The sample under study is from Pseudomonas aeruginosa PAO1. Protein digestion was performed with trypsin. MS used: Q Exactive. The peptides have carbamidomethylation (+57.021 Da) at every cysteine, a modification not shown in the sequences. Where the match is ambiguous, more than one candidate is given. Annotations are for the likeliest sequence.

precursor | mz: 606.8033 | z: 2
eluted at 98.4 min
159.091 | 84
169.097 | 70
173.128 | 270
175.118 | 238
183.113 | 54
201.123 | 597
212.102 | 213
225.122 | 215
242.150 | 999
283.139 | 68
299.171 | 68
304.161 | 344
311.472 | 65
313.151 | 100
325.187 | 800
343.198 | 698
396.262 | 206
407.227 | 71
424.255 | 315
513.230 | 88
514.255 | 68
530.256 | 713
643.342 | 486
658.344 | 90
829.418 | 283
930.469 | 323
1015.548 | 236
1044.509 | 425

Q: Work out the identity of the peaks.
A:
ion	m/z
immonium W	159.091
b2	169.097
y1	175.118
b3	283.139
y2	304.161
int(PNT)	313.151
y4-NH3	513.230
y4	530.256
y5	643.342
y6	829.418
y7	930.469
y8	1044.509

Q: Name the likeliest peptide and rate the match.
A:
* APNTWLPEER (99%)

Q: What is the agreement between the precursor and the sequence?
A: Error in ppm: -1.2 (calculated m/z 606.8040).

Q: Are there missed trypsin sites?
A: Zero.

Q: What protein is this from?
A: Probable enoyl-CoA hydratase/isomerase (PA0745, Q9I5I4), residues 233 to 242.

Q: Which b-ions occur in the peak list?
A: b2 and b3.